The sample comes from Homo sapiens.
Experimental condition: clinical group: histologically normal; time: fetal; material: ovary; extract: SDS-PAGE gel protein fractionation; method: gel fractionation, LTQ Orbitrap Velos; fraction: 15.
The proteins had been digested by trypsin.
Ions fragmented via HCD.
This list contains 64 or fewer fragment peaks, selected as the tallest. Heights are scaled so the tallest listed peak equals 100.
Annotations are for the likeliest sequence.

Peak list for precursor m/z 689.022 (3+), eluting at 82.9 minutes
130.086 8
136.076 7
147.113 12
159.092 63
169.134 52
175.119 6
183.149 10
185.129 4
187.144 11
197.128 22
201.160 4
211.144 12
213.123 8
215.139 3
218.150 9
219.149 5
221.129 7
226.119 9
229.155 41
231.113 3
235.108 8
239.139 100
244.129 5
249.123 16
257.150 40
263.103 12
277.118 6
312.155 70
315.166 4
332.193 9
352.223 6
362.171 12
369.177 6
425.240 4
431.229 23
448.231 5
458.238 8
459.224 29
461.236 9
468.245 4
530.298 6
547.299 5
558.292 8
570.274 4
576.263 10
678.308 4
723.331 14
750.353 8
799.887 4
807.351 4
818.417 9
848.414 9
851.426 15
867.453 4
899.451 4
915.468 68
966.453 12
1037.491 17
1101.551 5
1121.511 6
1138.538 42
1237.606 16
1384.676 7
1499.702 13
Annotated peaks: b2-H2O (239.139) | int(PVD) (312.155) | int(PV-CO) (169.134) | y10 (1138.538) | a2 (229.155) | b2 (257.150) | int(PVDF) (459.224) | int(PV) (197.128) | y9 (1037.491) | y11 (1237.606) | y7 (851.426) | y6 (723.331) | y13 (1499.702) | int(DF) (263.103) | y1 (147.113) | y6²⁺ (362.171) | y8 (966.453) | int(LP) (211.144) | int(TL-CO) (187.144) | int(LP-CO) (183.149) | y5 (576.263) | y4 (461.236) | y2 (218.150) | y3 (332.193) | y15²⁺ (848.414) | int(DF-CO) (235.108) | y13²⁺ (750.353) | int(PVDFV) (558.292) | y1-NH3 (130.086) | y12 (1384.676) | b3-H2O (352.223) | y10-NH3 (1121.511) | int(DK) (244.129) | int(LPVD) (425.240) | y14²⁺ (799.887) | y3-NH3 (315.166) | int(TL) (215.139)
Plausible peptides:
* [Acetyl]-ITLPVDFVTADKFDENAK | 0.99
Calculated monoisotopic mass: 2064.0415 Da
Matched intensity: 69%
Cleavages seen: 16 of 17
From protein: Phosphoglycerate kinase 1 (PGK1, P00558)
Species: Homo sapiens
Order not shown by the fragments: I1-T2